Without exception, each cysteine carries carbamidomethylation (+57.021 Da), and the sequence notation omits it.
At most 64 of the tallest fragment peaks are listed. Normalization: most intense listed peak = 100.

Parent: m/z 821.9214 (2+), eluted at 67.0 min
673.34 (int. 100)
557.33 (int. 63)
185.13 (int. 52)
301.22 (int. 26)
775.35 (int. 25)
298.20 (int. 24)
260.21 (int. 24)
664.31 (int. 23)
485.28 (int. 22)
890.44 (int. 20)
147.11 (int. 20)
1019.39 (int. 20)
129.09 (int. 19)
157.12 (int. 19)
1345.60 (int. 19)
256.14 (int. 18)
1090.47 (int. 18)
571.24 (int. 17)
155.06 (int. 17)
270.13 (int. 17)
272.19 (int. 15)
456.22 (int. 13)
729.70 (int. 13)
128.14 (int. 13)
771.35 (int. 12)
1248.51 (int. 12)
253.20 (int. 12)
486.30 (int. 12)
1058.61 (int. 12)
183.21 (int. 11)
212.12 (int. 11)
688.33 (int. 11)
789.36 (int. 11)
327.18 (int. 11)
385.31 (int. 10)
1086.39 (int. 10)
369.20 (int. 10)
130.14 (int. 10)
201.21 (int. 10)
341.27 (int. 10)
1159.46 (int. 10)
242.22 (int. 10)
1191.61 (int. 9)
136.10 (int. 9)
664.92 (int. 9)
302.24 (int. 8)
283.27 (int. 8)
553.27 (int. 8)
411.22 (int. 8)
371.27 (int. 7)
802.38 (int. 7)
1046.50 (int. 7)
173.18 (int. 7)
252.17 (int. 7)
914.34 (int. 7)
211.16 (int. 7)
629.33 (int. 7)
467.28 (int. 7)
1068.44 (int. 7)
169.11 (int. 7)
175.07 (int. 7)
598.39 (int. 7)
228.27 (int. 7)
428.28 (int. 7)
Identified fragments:
147.11  y1 +K
260.21  y2 +I
557.33  y5 +PAE
688.33  y6 +M
775.35  y7 +S
890.44  y8 +D
1019.39  y9 +E
1090.47  y10 +A
1191.61  y11 +T
1248.51  y12 +G
1345.60  y13 +P
673.34  y13^2
185.13  b2 +LA
298.20  b3 +L
553.27  b6 +PGT
1086.39  b11
129.09  y1-H2O
242.22  y2-H2O
371.27  y3-H2O
664.31  y13-H2O^2
1068.44  b11-H2O
157.12  a2
270.13  a3
First choice: LALPGTAEDSMPAEIK
Reliability: 0.99
Close rivals: none
Modifications: none
Elemental formula: C71H119N17O25S
Monoisotopic mass: 1641.8284 Da
Mass error: -0.1 ppm
Backbone bonds with an ion: 12 of 15
Measured neutral mass: 1641.828 Da
Residues whose order the peaks leave open: L1-A2, P12-E14

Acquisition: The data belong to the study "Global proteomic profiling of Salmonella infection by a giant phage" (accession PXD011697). Recorded for this sample: organism: Salmonella enterica serovar Typhimurium; material: cells; medium: M9CA medium with glucose. Proteolytic enzyme: trypsin. Mass spectrometer: Orbitrap Fusion Lumos. Expect fragment mass errors of up to 0.5 m/z.